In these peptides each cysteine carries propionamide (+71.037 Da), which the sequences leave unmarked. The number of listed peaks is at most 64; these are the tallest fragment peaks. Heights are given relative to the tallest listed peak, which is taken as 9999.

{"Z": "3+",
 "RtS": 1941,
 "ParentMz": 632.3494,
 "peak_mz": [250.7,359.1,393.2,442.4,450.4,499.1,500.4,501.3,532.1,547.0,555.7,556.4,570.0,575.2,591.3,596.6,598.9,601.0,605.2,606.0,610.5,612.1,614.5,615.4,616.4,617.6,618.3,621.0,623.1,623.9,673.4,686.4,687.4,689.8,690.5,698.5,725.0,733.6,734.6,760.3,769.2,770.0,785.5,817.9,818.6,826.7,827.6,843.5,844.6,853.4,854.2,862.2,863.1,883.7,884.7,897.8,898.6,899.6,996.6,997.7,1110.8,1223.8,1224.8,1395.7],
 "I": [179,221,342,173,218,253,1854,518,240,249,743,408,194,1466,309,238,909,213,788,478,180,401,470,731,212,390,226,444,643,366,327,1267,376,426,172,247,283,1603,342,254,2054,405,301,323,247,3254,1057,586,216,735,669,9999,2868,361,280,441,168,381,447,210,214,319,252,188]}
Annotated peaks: 359.1 -> b4 | 450.4 -> y8++ | 500.4 -> y4 | 501.3 -> y4 13C | 575.2 -> y16+++ | 598.9 -> y17+++ | 612.1 -> y11++ | 615.4 -> y5 | 616.4 -> y5 13C | 673.4 -> b7 | 686.4 -> y6 | 687.4 -> y6 13C | 698.5 -> b14++ | 733.6 -> y13++ | 769.2 -> y14++ | 785.5 -> y7 | 826.7 -> y15++ | 862.2 -> y16++ | 883.7 -> b9 | 897.8 -> y17++ | 899.6 -> y8 | 996.6 -> b10 | 997.7 -> b10 13C | 1110.8 -> b11 | 1395.7 -> b14
Shortlist: {"TAADASRPLLNVADPQKK": "99%"}
Molecular formula: C81H139N25O27
Precursor mass error: -0.5 ppm
Precursor neutral mass: 1894.026 Da
Stretches of unproven order: S6-R7, P8-L9, P15-K18

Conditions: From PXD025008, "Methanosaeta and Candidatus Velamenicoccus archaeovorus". Sample details: run type: fraction series; organism: Methanosaeta and Candidatus Velamenicoccus archaeovorus (enrichment culture); material: cells; medium: methanogenic medium with limonene as carbon source; fraction: gel slice 10. For digestion, trypsin was used. MS/MS on LTQ Orbitrap Velos, fragmentation by CID. Fragment masses are of low resolution, good to about 0.5 m/z.